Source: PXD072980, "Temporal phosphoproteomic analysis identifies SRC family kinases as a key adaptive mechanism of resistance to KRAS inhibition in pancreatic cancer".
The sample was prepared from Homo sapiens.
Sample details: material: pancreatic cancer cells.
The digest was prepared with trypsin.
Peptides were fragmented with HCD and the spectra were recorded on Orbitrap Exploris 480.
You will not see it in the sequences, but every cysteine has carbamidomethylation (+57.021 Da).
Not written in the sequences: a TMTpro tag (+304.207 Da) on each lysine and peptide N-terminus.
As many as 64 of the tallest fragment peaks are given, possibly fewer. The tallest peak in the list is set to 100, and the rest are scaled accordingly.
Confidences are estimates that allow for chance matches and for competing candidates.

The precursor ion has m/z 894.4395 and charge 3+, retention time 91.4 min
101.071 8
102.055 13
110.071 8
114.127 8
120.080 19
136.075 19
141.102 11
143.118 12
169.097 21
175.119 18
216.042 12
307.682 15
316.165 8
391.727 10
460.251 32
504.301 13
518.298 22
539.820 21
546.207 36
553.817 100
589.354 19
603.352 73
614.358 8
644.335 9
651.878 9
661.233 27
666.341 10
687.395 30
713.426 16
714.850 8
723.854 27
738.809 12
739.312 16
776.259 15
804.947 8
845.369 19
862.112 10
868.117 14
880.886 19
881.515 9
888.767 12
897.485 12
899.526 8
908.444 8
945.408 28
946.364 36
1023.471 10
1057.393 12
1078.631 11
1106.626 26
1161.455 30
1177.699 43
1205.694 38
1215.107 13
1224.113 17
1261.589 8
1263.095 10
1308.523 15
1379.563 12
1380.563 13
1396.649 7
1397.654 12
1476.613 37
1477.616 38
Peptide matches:
  QRPYSVAVPAFSQGLDDY(ph)GAR [almost certain]
Calculated mass: 2680.2971 Da
Mass error: -0.2 ppm
Explained intensity: 66%
Species: Homo sapiens
Observed mass: 2680.297 Da
Order not shown by the fragments: Q1-V6, S12-Q13, G14-L15, Y18-A20
Interpreted peaks:
101.071 imm Q
120.080 imm F
136.075 imm Y
141.102 internal PA-CO
169.097 internal PA
175.119 y1
216.042 imm Y(ph)
316.165 internal PAF
460.251 b5-NH3^2
518.298 b6^2
546.207 y4
553.817 b7^2
603.352 b8^2
651.878 b9^2
661.233 y5
687.395 b10^2
738.809 y13^2
739.312 y13^2 M+1
776.259 y6
888.767 precursor-NH3^3
946.364 y8
1057.393 y9-NH3
1078.631 a7
1106.626 b7
1161.455 y10
1177.699 a8
1205.694 b8
1308.523 y11
1379.563 y12
1380.563 y12 M+1
1476.613 y13
1477.616 y13 M+1